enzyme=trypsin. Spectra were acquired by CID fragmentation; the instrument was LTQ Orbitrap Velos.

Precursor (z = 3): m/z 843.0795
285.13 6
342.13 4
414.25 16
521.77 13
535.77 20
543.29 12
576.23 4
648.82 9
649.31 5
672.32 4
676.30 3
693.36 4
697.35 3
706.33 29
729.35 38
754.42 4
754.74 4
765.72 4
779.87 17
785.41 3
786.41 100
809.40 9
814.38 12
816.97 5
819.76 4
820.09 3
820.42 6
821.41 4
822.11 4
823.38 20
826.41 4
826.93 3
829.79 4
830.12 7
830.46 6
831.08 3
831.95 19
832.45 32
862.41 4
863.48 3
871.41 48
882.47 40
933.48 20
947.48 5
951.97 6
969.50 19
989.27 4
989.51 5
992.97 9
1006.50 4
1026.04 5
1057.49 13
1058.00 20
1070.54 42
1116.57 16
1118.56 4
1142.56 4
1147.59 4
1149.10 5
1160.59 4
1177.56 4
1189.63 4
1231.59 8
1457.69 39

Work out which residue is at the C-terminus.
R, that is, arginine.

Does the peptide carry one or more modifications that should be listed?
None.

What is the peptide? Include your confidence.
SRGVTIGDFHPEDFSPLEEPAAR (near certain)

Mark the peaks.
  414.25 y4
  543.29 y5
  882.47 y8
  969.50 y9
  1116.57 y10
  1231.59 y11
  1457.69 y13
  729.35 y13++
  871.41 y15++
  1142.56 y21++
  786.41 b8
  933.48 b9
  1070.54 b10
  535.77 b10++
  648.82 b12++
  706.33 b13++
  779.87 b14++
  992.97 b18++
  1057.49 b19++
  862.41 y15-H2O++
  814.38 b15-H2O++
  285.13 internal-FH
  342.13 internal-PED
  576.23 internal-PEDFS
  1058.00 b19++ 13C